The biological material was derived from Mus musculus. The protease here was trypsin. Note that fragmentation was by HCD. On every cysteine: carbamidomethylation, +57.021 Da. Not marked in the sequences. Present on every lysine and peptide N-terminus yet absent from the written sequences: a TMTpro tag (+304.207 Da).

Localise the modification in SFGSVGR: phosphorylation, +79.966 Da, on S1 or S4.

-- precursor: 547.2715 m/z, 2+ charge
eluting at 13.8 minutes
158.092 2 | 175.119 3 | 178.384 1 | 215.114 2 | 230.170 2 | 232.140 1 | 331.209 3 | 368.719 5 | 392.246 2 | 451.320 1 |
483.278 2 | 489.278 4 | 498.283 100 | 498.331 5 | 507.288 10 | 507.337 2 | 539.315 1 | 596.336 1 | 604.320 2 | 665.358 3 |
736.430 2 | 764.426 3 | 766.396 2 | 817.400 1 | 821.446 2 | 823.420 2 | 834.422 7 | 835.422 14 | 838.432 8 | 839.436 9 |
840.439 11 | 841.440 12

Localization to S4 is in line with b1 at 392.246, b2 at 539.315 and b3 at 596.336; localization to S1 is not. Site = S4; peptide = SFGS(ph)VGR.

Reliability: secure
Identified fragments: 158.092 y1-NH3; 175.119 y1; 215.114 y2-NH3; 232.140 y2; 331.209 y3; 392.246 b1; 498.283 prec-H3PO4^2; 539.315 b2; 596.336 b3; 604.320 y6-H3PO4; 665.358 b4-H3PO4; 764.426 b5-H3PO4; 821.446 b6-H3PO4